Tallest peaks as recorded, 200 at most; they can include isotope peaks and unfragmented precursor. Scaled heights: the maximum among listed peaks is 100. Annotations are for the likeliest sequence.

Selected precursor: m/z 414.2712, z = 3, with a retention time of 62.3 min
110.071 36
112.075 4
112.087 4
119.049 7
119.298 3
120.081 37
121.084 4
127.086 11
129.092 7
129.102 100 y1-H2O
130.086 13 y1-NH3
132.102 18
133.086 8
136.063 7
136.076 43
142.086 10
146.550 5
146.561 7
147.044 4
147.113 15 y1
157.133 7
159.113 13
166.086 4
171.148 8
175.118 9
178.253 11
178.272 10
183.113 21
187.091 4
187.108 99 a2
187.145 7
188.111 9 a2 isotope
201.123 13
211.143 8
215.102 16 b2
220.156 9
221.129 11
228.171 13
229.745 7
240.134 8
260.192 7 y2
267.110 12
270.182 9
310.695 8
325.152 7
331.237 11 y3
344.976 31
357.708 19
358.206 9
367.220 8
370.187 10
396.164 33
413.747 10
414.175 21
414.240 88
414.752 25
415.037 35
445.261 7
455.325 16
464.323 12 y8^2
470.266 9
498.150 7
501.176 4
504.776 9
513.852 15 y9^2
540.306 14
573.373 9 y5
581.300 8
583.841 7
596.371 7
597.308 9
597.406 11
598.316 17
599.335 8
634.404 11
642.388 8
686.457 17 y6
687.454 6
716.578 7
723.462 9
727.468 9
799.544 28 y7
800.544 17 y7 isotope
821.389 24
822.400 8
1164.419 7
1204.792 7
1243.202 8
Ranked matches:
  DVVKLLNKAIK (0.99)
Modifications: none
Chemical formula: C57H105N15O15
Monoisotopic mass: 1239.7915 Da
Precursor mass error: +0.3 ppm
Intensity explained: 28%
Source protein: Hexokinase-1 (HK1, P19367)
Position in protein: 184-194
Protein's organism: Homo sapiens

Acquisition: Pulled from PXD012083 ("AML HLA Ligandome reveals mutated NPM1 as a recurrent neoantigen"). The sample comes from Homo sapiens. Sample conditions: clinical group: acute myeloid leukemia; extract: HLA-bound peptides (immunoprecipitation). Digestion: none; peptides measured without protease treatment. The spectra were recorded with HCD fragmentation.